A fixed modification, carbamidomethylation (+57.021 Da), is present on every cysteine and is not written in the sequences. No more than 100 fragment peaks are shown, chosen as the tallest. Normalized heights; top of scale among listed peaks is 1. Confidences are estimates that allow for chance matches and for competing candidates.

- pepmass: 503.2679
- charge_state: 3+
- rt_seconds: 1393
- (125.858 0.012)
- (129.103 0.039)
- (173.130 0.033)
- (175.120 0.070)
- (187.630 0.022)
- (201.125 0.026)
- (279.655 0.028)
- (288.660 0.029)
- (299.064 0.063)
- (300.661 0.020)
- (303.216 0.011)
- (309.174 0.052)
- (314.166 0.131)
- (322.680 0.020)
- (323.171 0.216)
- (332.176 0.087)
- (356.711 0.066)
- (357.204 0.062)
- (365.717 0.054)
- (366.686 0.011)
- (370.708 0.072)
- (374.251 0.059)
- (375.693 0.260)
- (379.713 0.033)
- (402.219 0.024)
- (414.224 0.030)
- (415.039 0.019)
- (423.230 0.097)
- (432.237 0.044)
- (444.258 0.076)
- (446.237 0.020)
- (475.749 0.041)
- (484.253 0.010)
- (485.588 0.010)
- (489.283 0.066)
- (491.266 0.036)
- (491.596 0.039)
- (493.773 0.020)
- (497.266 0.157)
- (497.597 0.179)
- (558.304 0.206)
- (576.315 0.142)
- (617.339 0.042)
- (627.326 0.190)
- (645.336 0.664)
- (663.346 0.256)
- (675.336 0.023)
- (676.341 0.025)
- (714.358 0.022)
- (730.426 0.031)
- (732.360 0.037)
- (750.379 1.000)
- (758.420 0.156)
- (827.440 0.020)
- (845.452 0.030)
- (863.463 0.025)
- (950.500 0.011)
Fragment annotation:
- 175.120: y1 +R
- 303.216: y2 +K
- 374.251: y3 +A
- 187.630: y3^2
- 489.283: y4 +D
- 576.315: y5 +S
- 288.660: y5^2
- 663.346: y6 +S
- 332.176: y6^2
- 750.379: y7 +S
- 375.693: y7^2
- 863.463: y8 +I
- 432.237: y8^2
- 950.500: y9 +S
- 475.749: y9^2
- 444.258: b4
- 558.304: b5 +N
- 279.655: b5^2
- 645.336: b6 +S
- 323.171: b6^2
- 758.420: b7 +I
- 379.713: b7^2
- 845.452: b8 +S
- 423.230: b8^2
- 366.686: y7-H2O^2
- 627.326: b6-H2O
- 314.166: b6-H2O^2
- 370.708: b7-H2O^2
- 827.440: b8-H2O
- 414.224: b8-H2O^2
- 617.339: a6
- 730.426: a7
- 497.266: precursor-H2O^3
- 497.597: precursor-NH3^3
- 173.130: SL-CO internal
- 201.125: SL internal
Plausible peptides: {"RSSLNSISSSDAKR": "99%"}
Modified residues: none; Molecular formula: C59H106N22O24; Theoretical neutral mass: 1506.7750 Da; Error: +4.5 ppm; Intensity explained: 87%; Protein match: Dual specificity calcium/calmodulin-dependent 3',5'-cyclic nucleotide phosphodiesterase 1C (PDE1C, Q14123); Observed mass: 1506.782 Da

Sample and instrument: The sample originates from Homo sapiens. The digest was prepared with trypsin. The fragments were produced by HCD.